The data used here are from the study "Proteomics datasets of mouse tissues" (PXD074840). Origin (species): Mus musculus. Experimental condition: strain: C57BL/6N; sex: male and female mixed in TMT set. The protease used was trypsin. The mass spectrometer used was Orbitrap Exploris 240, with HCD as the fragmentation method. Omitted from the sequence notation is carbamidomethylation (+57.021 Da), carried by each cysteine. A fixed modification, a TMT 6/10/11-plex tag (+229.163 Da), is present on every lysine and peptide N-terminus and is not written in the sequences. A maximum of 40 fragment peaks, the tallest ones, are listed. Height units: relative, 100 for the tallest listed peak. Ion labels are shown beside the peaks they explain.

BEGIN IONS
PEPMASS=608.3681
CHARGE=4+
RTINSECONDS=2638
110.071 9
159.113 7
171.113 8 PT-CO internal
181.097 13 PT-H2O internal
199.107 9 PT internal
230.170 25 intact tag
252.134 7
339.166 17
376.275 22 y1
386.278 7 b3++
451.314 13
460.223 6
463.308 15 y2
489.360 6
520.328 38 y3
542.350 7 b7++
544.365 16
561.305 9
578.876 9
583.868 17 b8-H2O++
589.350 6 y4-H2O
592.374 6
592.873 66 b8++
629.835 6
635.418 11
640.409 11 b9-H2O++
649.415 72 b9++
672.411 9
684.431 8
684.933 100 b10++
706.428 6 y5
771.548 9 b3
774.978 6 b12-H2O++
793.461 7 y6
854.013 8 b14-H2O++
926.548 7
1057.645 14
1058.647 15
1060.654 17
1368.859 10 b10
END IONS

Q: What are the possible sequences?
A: AKIPGTGTLAPTASVSGSK (very high, 99%)

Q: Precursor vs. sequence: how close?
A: The calculated value is m/z 608.3688, and the resulting error is -1.2 ppm.

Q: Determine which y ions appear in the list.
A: y1, y2, y3, y5 and y6.

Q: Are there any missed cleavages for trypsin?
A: Cleavage did not occur after K2; the total is 1.